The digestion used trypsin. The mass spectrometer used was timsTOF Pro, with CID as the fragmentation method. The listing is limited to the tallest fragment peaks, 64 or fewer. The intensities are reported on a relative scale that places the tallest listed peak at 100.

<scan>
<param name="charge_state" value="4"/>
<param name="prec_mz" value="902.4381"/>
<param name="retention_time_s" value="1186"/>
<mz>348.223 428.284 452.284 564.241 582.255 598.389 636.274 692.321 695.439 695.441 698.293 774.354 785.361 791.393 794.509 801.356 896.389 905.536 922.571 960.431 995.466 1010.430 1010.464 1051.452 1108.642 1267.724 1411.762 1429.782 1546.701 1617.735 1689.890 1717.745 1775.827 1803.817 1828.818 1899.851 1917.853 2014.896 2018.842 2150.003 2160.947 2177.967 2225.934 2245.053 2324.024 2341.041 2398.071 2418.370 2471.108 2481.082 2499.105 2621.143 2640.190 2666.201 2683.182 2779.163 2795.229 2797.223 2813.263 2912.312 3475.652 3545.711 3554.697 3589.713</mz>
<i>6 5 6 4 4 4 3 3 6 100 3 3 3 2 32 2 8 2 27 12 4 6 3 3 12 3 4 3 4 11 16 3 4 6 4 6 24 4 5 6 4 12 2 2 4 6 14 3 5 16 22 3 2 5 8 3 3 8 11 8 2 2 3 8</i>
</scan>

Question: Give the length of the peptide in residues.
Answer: 32 residues.

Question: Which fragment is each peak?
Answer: 428.284: y4, 598.389: y6, 695.441: y7, 348.223: y7^2, 794.509: y8, 922.571: y9, 1108.642: y10, 1429.782: y13, 1689.890: y15, 692.321: b7, 791.393: b8, 1546.701: b14, 1617.735: b15, 1803.817: b16, 1917.853: b17, 2014.896: b18, 2177.967: b19, 2341.041: b20, 2398.071: b21, 2499.105: b22, 2813.263: b24, 2912.312: b25, 905.536: y9-NH3, 1411.762: y13-H2O, 3475.652: y31-H2O, 1899.851: b17-H2O, 2160.947: b19-NH3, 2324.024: b20-NH3, 2481.082: b22-H2O, 2795.229: b24-H2O, 1775.827: a16, 2471.108: a22, 452.284: internal PGIAL, 582.255: internal PYYGT

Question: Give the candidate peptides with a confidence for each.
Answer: LSYGGVDVSDKFDYAWNPYYGTWQVPGIALPK
Match confidence: 99%